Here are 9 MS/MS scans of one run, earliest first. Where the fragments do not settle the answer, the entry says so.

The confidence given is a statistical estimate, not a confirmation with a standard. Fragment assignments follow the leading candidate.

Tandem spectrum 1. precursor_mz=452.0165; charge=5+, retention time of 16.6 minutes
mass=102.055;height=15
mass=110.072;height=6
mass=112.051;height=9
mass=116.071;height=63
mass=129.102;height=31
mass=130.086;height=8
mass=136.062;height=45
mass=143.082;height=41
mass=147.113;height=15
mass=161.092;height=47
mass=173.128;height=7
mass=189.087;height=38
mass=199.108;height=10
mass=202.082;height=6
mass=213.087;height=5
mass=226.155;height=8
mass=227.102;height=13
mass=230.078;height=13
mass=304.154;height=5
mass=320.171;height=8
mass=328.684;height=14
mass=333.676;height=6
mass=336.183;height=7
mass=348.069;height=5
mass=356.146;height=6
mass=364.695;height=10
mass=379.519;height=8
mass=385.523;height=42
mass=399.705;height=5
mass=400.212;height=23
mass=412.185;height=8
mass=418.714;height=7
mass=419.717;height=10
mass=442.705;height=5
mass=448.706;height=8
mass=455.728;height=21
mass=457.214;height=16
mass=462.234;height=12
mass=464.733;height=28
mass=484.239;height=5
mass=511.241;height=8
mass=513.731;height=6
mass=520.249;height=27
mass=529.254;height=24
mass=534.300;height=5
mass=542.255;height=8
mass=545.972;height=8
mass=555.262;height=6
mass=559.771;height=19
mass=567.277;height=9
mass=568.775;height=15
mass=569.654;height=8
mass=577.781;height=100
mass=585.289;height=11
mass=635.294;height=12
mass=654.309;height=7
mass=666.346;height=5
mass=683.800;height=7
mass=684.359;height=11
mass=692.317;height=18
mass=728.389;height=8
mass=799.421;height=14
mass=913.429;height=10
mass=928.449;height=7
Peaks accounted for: y1 (147.113); y5 (534.300); y6++ (336.183); y7++ (364.695); y8 (799.421); y8++ (400.212); y9++ (464.733); y10++ (529.254); y11++ (577.781); y11+++ (385.523); y12++ (635.294); y13++ (692.317); b2 (189.087); y1-H2O (129.102); y1-NH3 (130.086); y9-H2O++ (455.728); y10-H2O++ (520.249); y11-H2O++ (568.775); y13-NH3++ (683.800); b4-NH3++ (199.108); b6-H2O (654.309); b10-H2O++ (542.255); a2 (161.092); internal ND-CO (202.082); internal DP (213.087); internal PK (226.155); internal PE (227.102); internal ND (230.078); internal PEE (356.146); internal PKEE (484.239); internal PKEET (585.289); internal PKEETV (684.359); imm(E) (102.055); imm(H) (110.072)
Proposed peptides:
* STPKEETVNDPEEAGHRSGSK isolated at M+1 (0.99)
Elemental formula: C91H147N29O38
Share of listed intensity explained: 62%

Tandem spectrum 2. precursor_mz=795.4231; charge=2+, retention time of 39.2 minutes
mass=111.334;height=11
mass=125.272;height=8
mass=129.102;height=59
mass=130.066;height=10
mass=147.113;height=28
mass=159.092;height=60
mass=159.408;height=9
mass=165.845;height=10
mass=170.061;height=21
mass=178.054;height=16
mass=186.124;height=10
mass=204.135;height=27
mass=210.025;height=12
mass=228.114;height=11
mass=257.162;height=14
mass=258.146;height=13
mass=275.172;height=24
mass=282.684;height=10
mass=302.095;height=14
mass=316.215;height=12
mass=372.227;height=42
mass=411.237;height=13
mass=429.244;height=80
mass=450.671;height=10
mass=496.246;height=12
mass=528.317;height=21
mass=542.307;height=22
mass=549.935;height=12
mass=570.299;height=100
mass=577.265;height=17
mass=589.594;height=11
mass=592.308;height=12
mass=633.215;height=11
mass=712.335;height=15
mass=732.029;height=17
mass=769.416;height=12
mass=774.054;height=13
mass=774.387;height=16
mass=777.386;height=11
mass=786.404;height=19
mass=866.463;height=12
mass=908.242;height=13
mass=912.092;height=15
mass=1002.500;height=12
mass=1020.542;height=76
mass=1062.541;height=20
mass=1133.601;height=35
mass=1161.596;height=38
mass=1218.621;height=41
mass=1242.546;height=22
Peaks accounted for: y1 (147.113); y2 (204.135); y3 (275.172); y4 (372.227); y5 (429.244); y6 (528.317); y9 (769.416); y10 (866.463); y12 (1020.542); b6 (570.299); b11++ (496.246); b12 (1062.541); b13 (1161.596); b14 (1218.621); y1-H2O (129.102); y2-H2O (186.124); y3-H2O (257.162); y3-NH3 (258.146); a6 (542.307); a13 (1133.601); parent-H2O++ (786.404)
Proposed peptides:
* AGERGVPGPP[Oxidation]GAVGPAGK (0.70)
* other (0.30)

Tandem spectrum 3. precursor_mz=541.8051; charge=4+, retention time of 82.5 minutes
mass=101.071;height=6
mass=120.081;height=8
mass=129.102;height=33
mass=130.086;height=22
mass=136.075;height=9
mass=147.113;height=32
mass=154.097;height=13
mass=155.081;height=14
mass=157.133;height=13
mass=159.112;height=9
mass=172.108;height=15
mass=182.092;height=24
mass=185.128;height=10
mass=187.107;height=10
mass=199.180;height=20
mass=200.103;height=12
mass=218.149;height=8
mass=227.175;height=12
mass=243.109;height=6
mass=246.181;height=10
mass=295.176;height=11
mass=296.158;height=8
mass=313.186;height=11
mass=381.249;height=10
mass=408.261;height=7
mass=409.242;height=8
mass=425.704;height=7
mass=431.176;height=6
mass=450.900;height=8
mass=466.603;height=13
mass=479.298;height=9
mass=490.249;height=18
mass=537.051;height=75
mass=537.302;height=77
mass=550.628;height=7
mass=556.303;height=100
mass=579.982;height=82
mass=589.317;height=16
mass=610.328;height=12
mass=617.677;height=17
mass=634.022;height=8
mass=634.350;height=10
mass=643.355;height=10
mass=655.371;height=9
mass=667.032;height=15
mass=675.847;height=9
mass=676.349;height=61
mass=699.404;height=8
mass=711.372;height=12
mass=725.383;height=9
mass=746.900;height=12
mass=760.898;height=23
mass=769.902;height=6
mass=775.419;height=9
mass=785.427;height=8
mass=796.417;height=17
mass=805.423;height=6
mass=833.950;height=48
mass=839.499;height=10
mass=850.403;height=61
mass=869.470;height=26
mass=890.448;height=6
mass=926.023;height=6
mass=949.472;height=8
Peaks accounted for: y1 (147.113); y2 (218.149); y3++ (159.112); y12++ (699.404); y12+++ (466.603); y14++ (785.427); y15++ (833.950); y15+++ (556.303); y16++ (869.470); y16+++ (579.982); y17+++ (617.677); y18+++ (655.371); b2 (200.103); b3 (313.186); y1-H2O (129.102); y1-NH3 (130.086); b2-H2O (182.092); b3-H2O (295.176); b3-NH3 (296.158); b4-H2O (408.261); b4-NH3 (409.242); b5-H2O (479.298); b7-NH3 (634.350); a1 (101.071); a2 (172.108); parent-H2O++++ (537.051); parent-NH3++++ (537.302); internal PG (155.081); internal AL-CO (157.133); internal AL (185.128); internal LI-CO (199.180); internal LI (227.175)
Proposed peptides:
* QALIAPGDAERQQRLAQVAK isolated at M+1 (0.90)
Elemental formula: C92H159N31O29
Share of listed intensity explained: 64%

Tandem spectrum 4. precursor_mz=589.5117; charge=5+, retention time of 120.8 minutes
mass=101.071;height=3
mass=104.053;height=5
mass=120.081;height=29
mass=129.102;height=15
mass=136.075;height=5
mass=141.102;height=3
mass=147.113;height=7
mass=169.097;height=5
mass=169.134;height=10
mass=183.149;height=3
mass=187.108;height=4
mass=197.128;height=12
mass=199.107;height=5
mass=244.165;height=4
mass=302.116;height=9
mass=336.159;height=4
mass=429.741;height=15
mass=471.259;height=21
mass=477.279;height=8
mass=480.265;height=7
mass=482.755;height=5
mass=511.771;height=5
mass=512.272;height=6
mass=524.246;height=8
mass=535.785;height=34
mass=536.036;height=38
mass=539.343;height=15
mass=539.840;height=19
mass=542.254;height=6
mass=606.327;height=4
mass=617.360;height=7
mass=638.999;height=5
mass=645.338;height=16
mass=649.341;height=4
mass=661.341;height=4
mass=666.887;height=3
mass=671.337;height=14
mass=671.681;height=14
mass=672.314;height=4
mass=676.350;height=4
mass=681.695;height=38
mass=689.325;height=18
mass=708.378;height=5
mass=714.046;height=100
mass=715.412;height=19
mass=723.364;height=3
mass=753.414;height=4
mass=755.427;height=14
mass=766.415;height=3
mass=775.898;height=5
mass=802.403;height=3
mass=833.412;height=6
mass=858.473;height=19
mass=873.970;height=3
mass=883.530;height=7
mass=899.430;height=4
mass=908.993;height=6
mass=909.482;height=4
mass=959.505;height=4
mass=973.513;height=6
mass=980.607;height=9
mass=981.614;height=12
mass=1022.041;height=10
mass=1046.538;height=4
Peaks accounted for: y1 (147.113); y10++ (645.338); y15++ (908.993); y15+++ (606.327); y16++ (973.513); y16+++ (649.341); y17++ (1022.041); y17+++ (681.695); y18+++ (714.046); b6 (542.254); b7 (689.325); b8 (802.403); y1-H2O (129.102); b6-H2O (524.246); a1 (101.071); imm(F) (120.081)
Proposed peptides:
* QGAPTSFLPPEASQLKPDRQQFQSRK isolated at M+2 (0.90)
Elemental formula: C129H205N39O40
Share of listed intensity explained: 39%

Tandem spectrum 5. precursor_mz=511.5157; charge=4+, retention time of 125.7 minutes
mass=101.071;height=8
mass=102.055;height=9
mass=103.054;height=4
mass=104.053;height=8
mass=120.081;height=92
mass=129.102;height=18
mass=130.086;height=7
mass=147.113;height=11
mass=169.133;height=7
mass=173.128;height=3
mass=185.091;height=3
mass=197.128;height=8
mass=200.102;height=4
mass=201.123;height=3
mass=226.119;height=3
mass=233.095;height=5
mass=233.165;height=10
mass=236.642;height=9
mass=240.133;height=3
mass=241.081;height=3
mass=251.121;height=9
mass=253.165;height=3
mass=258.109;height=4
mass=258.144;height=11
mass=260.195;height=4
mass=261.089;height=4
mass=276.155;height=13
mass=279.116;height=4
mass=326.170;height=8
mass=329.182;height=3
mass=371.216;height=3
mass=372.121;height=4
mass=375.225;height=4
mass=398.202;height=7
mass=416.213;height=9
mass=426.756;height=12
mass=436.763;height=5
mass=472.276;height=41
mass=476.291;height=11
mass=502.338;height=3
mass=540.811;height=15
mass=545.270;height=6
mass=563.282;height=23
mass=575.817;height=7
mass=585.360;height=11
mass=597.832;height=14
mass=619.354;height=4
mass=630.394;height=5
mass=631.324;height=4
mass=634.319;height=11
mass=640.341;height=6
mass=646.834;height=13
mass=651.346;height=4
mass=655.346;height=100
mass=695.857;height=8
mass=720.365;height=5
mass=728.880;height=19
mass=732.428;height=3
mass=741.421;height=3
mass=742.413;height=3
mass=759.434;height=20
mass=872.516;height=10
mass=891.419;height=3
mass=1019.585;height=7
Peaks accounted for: y1 (147.113); y2 (260.195); y4 (502.338); y5 (630.394); y6 (759.434); y7 (872.516); y7++ (436.763); y8 (1019.585); y9++ (575.817); y10++ (640.341); b3 (329.182); b4 (416.213); b5 (563.282); b6 (634.319); b8 (891.419); y1-H2O (129.102); y1-NH3 (130.086); y6-H2O (741.421); y6-NH3 (742.413); y6-H2O++ (371.216); y11-NH3++ (695.857); b4-H2O (398.202); b5-H2O (545.270); imm(Q) (101.071); imm(E) (102.055); imm(M) (104.053); imm(F) (120.081)
Proposed peptides:
* KAESFAQEMFIEQNKLK isolated at M+2 (0.98)
Elemental formula: C91H145N23O28S
Share of listed intensity explained: 44%

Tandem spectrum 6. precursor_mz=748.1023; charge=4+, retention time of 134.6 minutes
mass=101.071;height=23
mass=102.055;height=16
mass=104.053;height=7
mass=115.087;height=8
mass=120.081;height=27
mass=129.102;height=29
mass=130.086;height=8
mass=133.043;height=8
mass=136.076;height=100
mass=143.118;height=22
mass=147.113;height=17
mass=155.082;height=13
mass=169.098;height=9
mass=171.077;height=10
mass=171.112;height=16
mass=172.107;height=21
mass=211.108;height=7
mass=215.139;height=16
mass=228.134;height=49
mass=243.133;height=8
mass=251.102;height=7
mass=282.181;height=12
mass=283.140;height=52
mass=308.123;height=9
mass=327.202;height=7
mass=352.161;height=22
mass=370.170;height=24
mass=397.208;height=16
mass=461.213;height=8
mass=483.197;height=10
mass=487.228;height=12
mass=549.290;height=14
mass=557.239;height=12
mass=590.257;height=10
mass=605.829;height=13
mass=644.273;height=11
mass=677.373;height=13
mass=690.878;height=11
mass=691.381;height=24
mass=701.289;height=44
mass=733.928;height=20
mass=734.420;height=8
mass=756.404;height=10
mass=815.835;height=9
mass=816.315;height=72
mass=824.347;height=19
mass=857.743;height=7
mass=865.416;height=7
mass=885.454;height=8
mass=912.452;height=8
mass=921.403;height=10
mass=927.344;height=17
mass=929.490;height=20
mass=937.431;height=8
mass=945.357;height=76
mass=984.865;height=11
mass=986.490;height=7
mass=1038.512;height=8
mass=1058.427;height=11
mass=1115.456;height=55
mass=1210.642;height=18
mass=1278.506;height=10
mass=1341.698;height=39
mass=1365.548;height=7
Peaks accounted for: y1 (147.113); y3 (397.208); y4 (557.239); y5 (644.273); y6 (701.289); y7 (816.315); y8 (945.357); y9 (1058.427); y10 (1115.456); y11 (1278.506); y12 (1365.548); y15++ (824.347); b2 (228.134); b3 (327.202); b4 (487.228); b8 (929.490); b10++ (549.290); b11 (1210.642); b11++ (605.829); b12 (1341.698); y1-H2O (129.102); y1-NH3 (130.086); y8-H2O (927.344); y15-NH3++ (815.835); b2-NH3 (211.108); b8-NH3 (912.452); internal GL-CO (143.118); internal PG (155.082); internal PA (169.098); internal GL (171.112); internal LE-CO (215.139); internal LE (243.133); internal SY (251.102); internal PAI (282.181); internal PGQ (283.140); internal SYG (308.123); internal PGQS (370.170); internal PGQSYG (590.257); imm(Q) (101.071); imm(E) (102.055); imm(M) (104.053); imm(C(cam)) (133.043); imm(Y) (136.076)
Proposed peptides:
* LNVC[Carbamidomethyl]VSKQPAIMPGQSYGLEDGSC[Carbamidomethyl]SYK isolated at M+1 (0.99)
Elemental formula: C127H202N34O43S3
Share of listed intensity explained: 79%

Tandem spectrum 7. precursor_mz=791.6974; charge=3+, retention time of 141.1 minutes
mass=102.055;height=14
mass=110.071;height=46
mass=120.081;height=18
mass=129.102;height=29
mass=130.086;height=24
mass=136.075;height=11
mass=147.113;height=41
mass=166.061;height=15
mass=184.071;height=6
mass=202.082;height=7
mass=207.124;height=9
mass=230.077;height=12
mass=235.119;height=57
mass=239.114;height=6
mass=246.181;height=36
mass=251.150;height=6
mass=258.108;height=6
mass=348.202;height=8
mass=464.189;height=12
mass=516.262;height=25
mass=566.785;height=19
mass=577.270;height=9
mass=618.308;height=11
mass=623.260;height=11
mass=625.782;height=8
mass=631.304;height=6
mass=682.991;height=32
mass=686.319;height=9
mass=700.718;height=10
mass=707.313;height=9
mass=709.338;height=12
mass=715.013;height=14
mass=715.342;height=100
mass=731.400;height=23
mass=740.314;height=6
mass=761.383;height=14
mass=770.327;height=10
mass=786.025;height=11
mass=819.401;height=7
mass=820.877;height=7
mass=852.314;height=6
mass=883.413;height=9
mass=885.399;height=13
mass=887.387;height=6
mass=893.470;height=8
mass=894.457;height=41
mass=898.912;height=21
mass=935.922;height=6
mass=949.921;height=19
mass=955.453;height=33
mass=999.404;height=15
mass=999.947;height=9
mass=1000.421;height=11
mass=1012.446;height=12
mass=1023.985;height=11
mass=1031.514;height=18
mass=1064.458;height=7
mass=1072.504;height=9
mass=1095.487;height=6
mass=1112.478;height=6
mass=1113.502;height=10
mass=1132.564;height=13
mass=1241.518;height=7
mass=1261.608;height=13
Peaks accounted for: y1 (147.113); y2 (246.181); y5 (618.308); y6 (731.400); y7 (894.457); y8 (1031.514); y8++ (516.262); y9 (1132.564); y9++ (566.785); y10 (1261.608); y10++ (631.304); y12++ (761.383); y14++ (898.912); y15++ (955.453); y16++ (1023.985); y16+++ (682.991); y17++ (1072.504); y17+++ (715.342); b2 (230.077); b4 (464.189); b5 (577.270); b8 (999.404); b9 (1112.478); b10 (1241.518); b12++ (740.314); b16++ (1000.421); b17++ (1064.458); y1-H2O (129.102); y1-NH3 (130.086); a2 (202.082); parent-NH3+++ (786.025); internal PH-CO (207.124); internal PH (235.119); internal TH (239.114); internal HL (251.150); internal EQ (258.108); internal PHL (348.202); internal PHLC[Carbamidomethyl]D (623.260); internal PHLC[Carbamidomethyl]DF (770.327); imm(E) (102.055); imm(H) (110.071); imm(F) (120.081); imm(Y) (136.075)
Proposed peptides:
* NDPHLC[Carbamidomethyl]DFIETHYLN[Deamidated]EQVK (0.75)
* NDPHLC[Carbamidomethyl]DFIETHYLNEQ[Deamidated]VK (0.20)
Localization is not certain.

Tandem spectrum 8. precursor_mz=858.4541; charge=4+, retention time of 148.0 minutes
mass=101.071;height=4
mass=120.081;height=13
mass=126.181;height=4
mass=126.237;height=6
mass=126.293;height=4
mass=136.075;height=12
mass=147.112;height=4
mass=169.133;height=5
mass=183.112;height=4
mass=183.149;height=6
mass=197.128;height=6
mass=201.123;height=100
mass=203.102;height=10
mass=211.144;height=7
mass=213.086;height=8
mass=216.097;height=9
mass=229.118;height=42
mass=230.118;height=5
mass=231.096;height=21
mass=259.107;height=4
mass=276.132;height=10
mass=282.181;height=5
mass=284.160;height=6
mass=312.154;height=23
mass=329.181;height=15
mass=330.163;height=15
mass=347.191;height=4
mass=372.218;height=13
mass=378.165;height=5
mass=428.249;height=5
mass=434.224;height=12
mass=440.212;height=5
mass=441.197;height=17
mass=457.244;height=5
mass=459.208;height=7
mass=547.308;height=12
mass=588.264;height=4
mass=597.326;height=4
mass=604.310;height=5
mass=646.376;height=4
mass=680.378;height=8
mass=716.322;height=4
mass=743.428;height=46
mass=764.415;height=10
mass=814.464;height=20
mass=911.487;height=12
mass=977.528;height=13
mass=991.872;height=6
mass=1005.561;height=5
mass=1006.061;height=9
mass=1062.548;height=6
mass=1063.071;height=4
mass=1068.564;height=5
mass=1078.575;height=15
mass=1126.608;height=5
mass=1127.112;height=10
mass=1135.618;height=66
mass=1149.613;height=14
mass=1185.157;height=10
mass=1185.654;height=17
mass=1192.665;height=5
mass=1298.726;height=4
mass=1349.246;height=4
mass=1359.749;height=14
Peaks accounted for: y1 (147.112); y3 (347.191); y4 (434.224); y5 (547.308); y6 (646.376); y7 (743.428); y7++ (372.218); y8 (814.464); y9 (977.528); y10 (1078.575); y11 (1149.613); y13 (1359.749); y13++ (680.378); y18++ (1005.561); y20++ (1135.618); y21++ (1185.157); y23++ (1298.726); y24++ (1349.246); b2 (229.118); b3 (330.163); b4 (459.208); y3-H2O (329.181); y20-H2O++ (1126.608); y20-NH3++ (1127.112); b3-H2O (312.154); b4-H2O (441.197); b5-H2O (588.264); b6-H2O (716.322); a2 (201.123); internal VP-CO (169.133); internal PL-CO (183.149); internal VP (197.128); internal TE-CO (203.102); internal PL (211.144); internal TE-H2O (213.086); internal TN (216.097); internal TE (231.096); internal FQ (276.132); internal PLA (282.181); internal TEF (378.165); internal TNLV (428.249); internal VPYP (457.244); internal PVISAE (597.326); internal PYPRIH (764.415); imm(Q) (101.071); imm(F) (120.081); imm(Y) (136.075); y18++ isotope (1006.061); y21++ isotope (1185.654)
Proposed peptides:
* DLTEFQTNLVPYPRIHFPLATYAPVISAEK (0.99)
Elemental formula: C161H244N38O45
Share of listed intensity explained: 90%

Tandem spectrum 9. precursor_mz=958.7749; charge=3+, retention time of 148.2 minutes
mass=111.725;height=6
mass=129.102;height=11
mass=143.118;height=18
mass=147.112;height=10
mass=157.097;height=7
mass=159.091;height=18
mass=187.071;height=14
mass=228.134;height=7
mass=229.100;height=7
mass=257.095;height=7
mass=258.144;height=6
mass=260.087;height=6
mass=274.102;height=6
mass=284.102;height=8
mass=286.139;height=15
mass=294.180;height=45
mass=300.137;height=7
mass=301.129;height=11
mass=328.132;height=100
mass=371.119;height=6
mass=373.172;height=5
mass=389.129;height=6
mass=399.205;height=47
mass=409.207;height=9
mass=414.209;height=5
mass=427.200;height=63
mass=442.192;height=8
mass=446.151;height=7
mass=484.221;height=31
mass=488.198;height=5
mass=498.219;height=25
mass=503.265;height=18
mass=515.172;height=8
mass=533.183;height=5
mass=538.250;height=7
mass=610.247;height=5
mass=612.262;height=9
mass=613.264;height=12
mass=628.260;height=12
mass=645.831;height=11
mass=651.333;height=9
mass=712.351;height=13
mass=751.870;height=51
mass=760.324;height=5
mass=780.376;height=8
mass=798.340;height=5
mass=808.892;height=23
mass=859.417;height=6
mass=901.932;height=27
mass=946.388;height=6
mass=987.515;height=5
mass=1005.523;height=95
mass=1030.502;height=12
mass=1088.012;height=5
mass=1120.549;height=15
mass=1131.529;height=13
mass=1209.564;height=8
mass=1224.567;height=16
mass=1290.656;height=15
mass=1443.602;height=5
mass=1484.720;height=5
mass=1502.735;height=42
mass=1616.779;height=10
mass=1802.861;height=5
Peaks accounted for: y1 (147.112); y2 (294.180); y3 (409.207); y4 (538.250); y5 (651.333); y6 (780.376); y8 (1005.523); y8++ (503.265); y9 (1120.549); y11 (1290.656); y11++ (645.831); y13 (1502.735); y13++ (751.870); y14 (1616.779); y14++ (808.892); y15 (1802.861); y15++ (901.932); y18++ (1030.502); y19++ (1088.012); y20++ (1131.529); y22++ (1224.567); b2 (257.095); b3 (328.132); b4 (427.200); b5 (484.221); b6 (613.264); y1-H2O (129.102); y8-H2O (987.515); y13-H2O (1484.720); a2 (229.100); a3 (300.137); a4 (399.205); internal VG (157.097); internal GE (187.071); internal AVG (228.134); internal KE (258.144); internal SDG (260.087); internal GES (274.102); internal VGE (286.139); internal WN (301.129); internal VGES (373.172); internal GESD (389.129); internal PDGID (498.219); internal PKELED (712.351); imm(W) (159.091)
Proposed peptides:
* C[Pyro-carbamidomethyl]IAVGESDGSIWNPDGIDPKELEDFK (0.75)
* other (0.25)

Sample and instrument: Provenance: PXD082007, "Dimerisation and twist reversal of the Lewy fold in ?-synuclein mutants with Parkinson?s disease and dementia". Sampled organism(s): Homo sapiens. The sample: material: brain; extract: sarkosyl-insoluble fraction; method: label-free LC-MS/MS, Q Exactive Plus. Protein digestion was performed with trypsin. Frag. method: HCD.